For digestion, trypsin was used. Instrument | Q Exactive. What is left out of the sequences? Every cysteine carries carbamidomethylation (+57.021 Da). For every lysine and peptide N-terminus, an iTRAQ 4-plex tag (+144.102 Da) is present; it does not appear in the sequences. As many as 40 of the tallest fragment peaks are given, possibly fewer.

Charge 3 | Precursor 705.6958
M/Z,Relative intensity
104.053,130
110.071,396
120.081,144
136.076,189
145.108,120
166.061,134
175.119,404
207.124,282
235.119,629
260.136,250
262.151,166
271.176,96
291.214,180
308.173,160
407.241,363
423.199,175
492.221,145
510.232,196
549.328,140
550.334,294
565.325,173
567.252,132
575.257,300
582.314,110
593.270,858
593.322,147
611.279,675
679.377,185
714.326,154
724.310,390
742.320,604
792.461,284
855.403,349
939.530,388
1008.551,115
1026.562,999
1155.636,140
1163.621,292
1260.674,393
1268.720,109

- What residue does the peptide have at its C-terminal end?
  R = arginine.

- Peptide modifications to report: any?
  Modifications to report: none.

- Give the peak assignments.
  y8 (1026.562), b4-H2O (593.270), b4 (611.279), internal PH (235.119), b5 (742.320), y1 (175.119), imm H (110.071), y10 (1260.674), b5-H2O (724.310), y7 (939.530), b6 (855.403), y4 (550.334), y9 (1163.621), y6 (792.461), internal PH-CO (207.124), b1 (260.136), b3 (510.232), imm Y (136.076), y5 (679.377), b2 (423.199), a5 (714.326), b3-H2O (492.221), imm F (120.081), imm M (104.053), whole tag (145.108), y8-H2O (1008.551), y9++ (582.314), y2-NH3 (271.176)

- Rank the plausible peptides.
  DYSTMLPHSFLEYVIR (firm, 99%)

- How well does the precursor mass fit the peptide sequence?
  The deviation from the calculated m/z of 705.6949 is +1.3 ppm.

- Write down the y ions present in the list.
  y1, y4, y5, y6, y7, y8, y9 and y10.

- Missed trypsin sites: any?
  There are none.

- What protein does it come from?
  Fibrous sheath-interacting protein 2 (Fsip2, A2ARZ3), residues 4144 to 4159.